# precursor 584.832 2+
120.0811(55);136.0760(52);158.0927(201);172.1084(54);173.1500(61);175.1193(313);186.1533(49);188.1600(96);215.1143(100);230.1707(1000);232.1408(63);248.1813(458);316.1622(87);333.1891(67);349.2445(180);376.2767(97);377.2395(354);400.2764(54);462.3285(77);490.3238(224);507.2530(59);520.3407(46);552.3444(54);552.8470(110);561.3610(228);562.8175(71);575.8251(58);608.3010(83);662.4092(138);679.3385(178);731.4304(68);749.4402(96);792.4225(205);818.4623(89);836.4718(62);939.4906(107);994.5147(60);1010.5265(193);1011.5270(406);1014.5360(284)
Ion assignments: 175.1193 is y1 +R, 232.1408 is y2 +G, 333.1891 is y3 +T, 507.2530 is y5 +SS, 608.3010 is y6 +T, 679.3385 is y7 +A, 792.4225 is y8 +L, 377.2395 is b1 +[TMT6plex]-F, 490.3238 is b2 +L, 561.3610 is b3 +A, 662.4092 is b4 +T, 749.4402 is b5 +S, 836.4718 is b6 +S, 158.0927 is y1-NH3, 215.1143 is y2-NH3, 316.1622 is y3-NH3, 731.4304 is b5-H2O, 818.4623 is b6-H2O, 349.2445 is a1, 462.3285 is a2, 575.8251 is precursor-H2O++, 120.0811 is immonium F, 230.1707 is whole tag
Peptide: [TMT6plex]-FLATSSTGR [99%]
Modifications: a TMT 6/10/11-plex tag on the N-terminus; Chemical formula: C48[13C]4H86N13[15N]O16; Monoisotopic mass: 1167.6451 Da; Share of listed intensity explained: 64%; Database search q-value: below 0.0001; Protein match: Voltage-dependent calcium channel beta subunit-associated regulatory protein (Cbarp, Q66L44); Position in protein: 118-126; Species: Mus musculus; Precursor neutral mass: 1167.649 Da; Residues the ladder does not order: none

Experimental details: The sample was sourced from Mus musculus. Sample conditions: material: spinal cord, Triton X-100 insoluble fraction; extract: 0.5% Triton X-100 insoluble fraction. The protein sample was treated with trypsin for digestion. Data were collected on Orbitrap Fusion Lumos.